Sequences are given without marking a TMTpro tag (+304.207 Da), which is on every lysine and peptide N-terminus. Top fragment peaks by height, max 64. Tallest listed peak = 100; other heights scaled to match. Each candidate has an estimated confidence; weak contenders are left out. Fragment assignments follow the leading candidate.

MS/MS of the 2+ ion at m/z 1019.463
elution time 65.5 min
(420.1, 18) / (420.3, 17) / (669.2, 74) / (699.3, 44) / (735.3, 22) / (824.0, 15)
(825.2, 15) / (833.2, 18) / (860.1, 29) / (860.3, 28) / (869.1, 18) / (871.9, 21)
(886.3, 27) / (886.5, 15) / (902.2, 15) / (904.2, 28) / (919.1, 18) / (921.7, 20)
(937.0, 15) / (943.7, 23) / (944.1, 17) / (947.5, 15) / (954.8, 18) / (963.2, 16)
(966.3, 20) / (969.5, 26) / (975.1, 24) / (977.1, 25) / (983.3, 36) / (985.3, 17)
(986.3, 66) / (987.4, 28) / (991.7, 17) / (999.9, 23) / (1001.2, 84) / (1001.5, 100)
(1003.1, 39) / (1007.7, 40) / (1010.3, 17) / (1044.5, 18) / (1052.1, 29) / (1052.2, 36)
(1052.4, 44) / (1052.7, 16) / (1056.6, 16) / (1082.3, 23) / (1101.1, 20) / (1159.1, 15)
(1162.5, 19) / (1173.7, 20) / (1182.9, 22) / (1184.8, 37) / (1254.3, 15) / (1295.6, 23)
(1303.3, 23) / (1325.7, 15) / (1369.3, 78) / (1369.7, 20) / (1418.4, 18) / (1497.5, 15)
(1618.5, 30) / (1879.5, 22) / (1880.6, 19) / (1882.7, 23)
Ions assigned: b1 (420.1), y7 (669.2), b4 (735.3), b6-H2O (919.1), y10 (986.3), y10 13C (987.4), p-H2O^2 (1010.3), b7 (1052.4), b9 (1254.3), y13 (1303.3), b10 (1369.3), y14 (1418.4), b12 (1497.5), y16 (1618.5)
Shortlist:
1. DAEDAMDAMDGAVLD(-h2o)GR | 0.85
2. something unlisted | 0.15
Formula: C76[13C]7H133N21[15N]2O32S2; Monoisotopic mass: 2036.9104 Da; Intensity explained: 27%; Cleavages seen: 7 of 16; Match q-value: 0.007; Protein match: Serine/arginine-rich splicing factor 2 (SRSF2, Q01130); Location: 67-83; Stretches of unproven order: A2-E3, A5-D7, A8-M9, G11-A12, V13-R17

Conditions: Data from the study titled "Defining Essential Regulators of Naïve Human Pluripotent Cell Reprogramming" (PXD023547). The sample comes from Homo sapiens. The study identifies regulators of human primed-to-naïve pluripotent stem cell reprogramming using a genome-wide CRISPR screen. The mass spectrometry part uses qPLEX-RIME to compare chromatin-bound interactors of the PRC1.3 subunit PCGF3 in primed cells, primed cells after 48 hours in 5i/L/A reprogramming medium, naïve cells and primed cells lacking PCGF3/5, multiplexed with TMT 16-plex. Peptides were produced with trypsin as the protease. For these measurements the instrument was Orbitrap Fusion Lumos and fragmentation was done by CID. Fragment masses are of low resolution, good to about 0.5 m/z.